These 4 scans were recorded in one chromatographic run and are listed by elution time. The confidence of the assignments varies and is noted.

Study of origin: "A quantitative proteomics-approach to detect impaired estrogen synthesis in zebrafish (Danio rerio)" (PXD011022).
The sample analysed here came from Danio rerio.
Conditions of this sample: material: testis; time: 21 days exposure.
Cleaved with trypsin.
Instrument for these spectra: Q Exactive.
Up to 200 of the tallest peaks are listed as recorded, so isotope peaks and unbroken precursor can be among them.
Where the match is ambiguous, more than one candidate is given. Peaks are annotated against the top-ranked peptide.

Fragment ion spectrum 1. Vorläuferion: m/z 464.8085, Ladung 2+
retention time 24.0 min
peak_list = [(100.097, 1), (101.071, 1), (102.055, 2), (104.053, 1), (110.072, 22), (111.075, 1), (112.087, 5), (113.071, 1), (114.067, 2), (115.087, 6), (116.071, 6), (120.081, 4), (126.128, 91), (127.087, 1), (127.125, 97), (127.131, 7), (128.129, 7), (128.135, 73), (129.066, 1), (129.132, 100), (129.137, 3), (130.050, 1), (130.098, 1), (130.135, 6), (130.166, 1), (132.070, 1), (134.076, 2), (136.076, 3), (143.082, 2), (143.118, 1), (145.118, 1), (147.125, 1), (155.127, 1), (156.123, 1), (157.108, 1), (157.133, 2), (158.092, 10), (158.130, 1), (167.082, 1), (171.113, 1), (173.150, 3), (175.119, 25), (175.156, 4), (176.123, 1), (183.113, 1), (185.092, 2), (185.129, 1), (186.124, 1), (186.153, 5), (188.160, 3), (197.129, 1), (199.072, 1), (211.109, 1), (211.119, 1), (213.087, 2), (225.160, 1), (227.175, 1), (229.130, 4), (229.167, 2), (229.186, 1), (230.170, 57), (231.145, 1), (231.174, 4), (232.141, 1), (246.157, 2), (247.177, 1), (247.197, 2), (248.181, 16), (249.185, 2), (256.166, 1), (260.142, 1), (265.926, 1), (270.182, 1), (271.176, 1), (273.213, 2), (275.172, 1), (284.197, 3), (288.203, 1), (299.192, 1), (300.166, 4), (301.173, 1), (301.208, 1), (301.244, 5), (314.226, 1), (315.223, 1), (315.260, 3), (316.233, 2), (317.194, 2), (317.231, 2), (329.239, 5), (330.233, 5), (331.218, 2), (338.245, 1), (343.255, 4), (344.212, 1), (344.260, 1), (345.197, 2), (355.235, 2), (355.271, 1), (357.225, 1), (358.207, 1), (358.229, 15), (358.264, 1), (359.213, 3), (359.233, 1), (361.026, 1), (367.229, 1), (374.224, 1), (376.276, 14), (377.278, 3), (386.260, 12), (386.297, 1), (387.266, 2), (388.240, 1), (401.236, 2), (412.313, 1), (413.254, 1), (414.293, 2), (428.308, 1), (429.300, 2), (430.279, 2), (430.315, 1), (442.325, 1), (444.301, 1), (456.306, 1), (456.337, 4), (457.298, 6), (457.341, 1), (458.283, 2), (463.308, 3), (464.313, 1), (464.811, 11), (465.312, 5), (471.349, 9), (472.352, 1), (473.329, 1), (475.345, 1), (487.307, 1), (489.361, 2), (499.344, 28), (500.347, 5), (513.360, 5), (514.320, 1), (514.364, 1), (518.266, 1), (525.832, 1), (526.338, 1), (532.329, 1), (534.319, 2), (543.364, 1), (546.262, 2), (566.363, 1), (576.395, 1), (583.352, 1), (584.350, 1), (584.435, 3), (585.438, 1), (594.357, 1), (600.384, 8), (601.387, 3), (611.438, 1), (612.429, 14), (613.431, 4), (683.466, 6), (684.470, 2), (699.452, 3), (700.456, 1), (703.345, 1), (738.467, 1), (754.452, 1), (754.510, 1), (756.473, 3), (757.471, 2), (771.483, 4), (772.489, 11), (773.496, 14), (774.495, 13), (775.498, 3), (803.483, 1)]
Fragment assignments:
Imm-R-NH3	112.087
reporter	126.128
reporter	127.125
reporter	127.131
reporter	128.129
reporter	128.135
reporter	129.132
reporter	129.137
reporter	130.135
y1-H2O	157.108
y1-NH3	158.092
y1	175.119
y1 isotope	176.123
y2-NH3	229.130
tag ion	230.170
tag ion isotope	231.174
y2	246.157
int(IAA)	256.166
int(GLI)	284.197
y3-NH3	300.166
y3-NH3 isotope	301.173
a1	301.244
y3	317.194
b1	329.239
int(GLIA)	355.235
a2	358.264
b2	386.260
b2 isotope	387.266
y4-NH3	413.254
y4	430.279
p 2+	464.811
p 2+ isotope	465.312
a3	471.349
a3 isotope	472.352
b3	499.344
b3 isotope	500.347
y5-NH3	526.338
y5	543.364
y6-NH3	583.352
y6-NH3 isotope	584.350
a4	584.435
a4 isotope	585.438
y6	600.384
y6 isotope	601.387
b4	612.429
b4 isotope	613.431
b5	683.466
b5 isotope	684.470
b6	754.510
Matches:
#1 [+229.1629]-VGLIAAR [likely, 80%]

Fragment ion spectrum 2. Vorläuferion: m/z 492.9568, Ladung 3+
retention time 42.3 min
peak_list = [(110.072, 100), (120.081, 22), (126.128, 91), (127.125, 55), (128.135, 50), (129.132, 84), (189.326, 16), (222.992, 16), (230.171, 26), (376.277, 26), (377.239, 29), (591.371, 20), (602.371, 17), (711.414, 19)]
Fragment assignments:
Imm-H	110.072
Imm-F	120.081
reporter	126.128
reporter	127.125
reporter	128.135
reporter	129.132
tag ion	230.171
y1	376.277
b1	377.239
b3	591.371
y3	602.371
Matches:
#1 [+229.1629]-FITHFPEK[+229.1629] [likely, 75%]

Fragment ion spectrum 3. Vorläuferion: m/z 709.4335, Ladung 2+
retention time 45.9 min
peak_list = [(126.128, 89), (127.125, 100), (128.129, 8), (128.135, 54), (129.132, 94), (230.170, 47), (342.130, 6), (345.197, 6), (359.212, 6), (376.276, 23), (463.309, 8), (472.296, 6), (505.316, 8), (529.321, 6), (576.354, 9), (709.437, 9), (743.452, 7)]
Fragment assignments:
reporter	126.128
reporter	127.125
reporter	128.129
reporter	128.135
reporter	129.132
tag ion	230.170
b1	345.197
y1	376.276
y2	505.316
b3	529.321
y3	576.354
p 2+	709.437
b5	743.452
Matches:
#1 [+229.1629]-DIATIVAEK[+229.1629] [very likely, 95%]
Modifications: a TMT 6/10/11-plex tag on the N-terminus and a TMT 6/10/11-plex tag on K9
Formula: C58[13C]8H114N12[15N]2O19
Theoretical neutral mass: 1416.8594 Da
Intensity explained: 95%

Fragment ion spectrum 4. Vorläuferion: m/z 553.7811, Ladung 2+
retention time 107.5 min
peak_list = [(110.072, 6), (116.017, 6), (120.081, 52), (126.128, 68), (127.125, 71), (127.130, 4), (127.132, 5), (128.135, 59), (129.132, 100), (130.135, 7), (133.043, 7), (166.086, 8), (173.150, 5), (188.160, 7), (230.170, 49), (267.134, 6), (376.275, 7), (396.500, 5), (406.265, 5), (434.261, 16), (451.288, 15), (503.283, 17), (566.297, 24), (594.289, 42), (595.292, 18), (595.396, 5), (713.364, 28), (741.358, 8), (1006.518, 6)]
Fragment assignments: none made
Matches: none found